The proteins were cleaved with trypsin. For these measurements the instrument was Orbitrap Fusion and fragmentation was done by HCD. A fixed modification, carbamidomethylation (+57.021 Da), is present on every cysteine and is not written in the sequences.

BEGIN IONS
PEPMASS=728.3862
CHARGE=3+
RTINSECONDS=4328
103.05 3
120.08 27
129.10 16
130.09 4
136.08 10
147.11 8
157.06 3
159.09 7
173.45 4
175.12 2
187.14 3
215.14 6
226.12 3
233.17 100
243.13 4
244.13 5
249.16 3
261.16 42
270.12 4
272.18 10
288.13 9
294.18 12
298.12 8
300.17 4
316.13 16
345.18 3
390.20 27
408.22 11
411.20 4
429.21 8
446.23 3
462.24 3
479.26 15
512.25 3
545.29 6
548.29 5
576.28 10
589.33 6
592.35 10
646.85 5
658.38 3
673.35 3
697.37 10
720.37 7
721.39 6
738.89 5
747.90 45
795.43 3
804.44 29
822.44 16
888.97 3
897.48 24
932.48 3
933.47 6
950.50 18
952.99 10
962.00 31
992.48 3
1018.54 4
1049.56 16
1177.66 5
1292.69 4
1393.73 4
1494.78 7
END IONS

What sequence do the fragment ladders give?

Precursor at m/z 728.3862 and 3+, hence neutral mass 2182.137 Da.

The y ladder begins at 19.018 (water plus a proton) and is read from the C-terminus:
y1 147.11: +128.09 = K
y2 294.18: +147.07 = F
y3 408.22: +114.04 = N
y4 479.26: +71.04 = A
y5 592.35: +113.09 = L/I
y6 721.39: +129.04 = E
y7 822.44: +101.05 = T
y8 950.50: +128.06 = Q
y9 1049.56: +99.06 = V
y10 1177.66: +128.10 = K
y11 1292.69: +115.03 = D
y12 1393.73: +101.04 = T
y13 1494.78: +101.05 = T
Delta mass, final y ion to intact peptide (MH+): 688.36 = an unread stretch

b series, N-terminal residue first, counted from a proton (1.007):
b2 261.16: +260.15 = possibly F + L/I (order not shown)
b3 390.20: +129.04 = E
b4 576.28: +186.08 = W

From b 576.28, y 1494.78 and the neutral mass: 113.09 = L/I

From these steps alone: (260.15 Da)EWLTTDKVQTELANFK. Mass does not tell L from I, so L stands for either.

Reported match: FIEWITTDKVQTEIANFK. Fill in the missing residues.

The gap of 260.15 is FI, calculated 260.152.
Peptide mass: 2182.131 Da (calculated).

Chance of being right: 0.99
Peaks accounted for: 147.11 is y1 | 294.18 is y2 | 408.22 is y3 | 479.26 is y4 | 592.35 is y5 | 721.39 is y6 | 822.44 is y7 | 950.50 is y8 | 1049.56 is y9 | 1177.66 is y10 | 589.33 is y10^2 | 1292.69 is y11 | 646.85 is y11^2 | 1393.73 is y12 | 697.37 is y12^2 | 1494.78 is y13 | 747.90 is y13^2 | 804.44 is y14^2 | 897.48 is y15^2 | 962.00 is y16^2 | 1018.54 is y17^2 | 261.16 is b2 | 390.20 is b3 | 576.28 is b4 | 129.10 is y1-18 | 130.09 is y1-17 | 462.24 is y4-17 | 932.48 is y8-18 | 933.47 is y8-17 | 738.89 is y13-18^2 | 795.43 is y14-18^2 | 888.97 is y15-17^2 | 952.99 is y16-18^2 | 233.17 is a2 | 548.29 is a4 | 187.14 is internal IT-28 | 215.14 is internal IT | 243.13 is internal IE | 244.13 is internal DK | 272.18 is internal WI-28 | 288.13 is internal EW-28 | 298.12 is internal EW-18 | 300.17 is internal WI | 316.13 is internal EW | 345.18 is internal TDK | 411.20 is internal IEW-18 | 429.21 is internal IEW | 446.23 is internal TTDK | 120.08 is imm F | 159.09 is imm W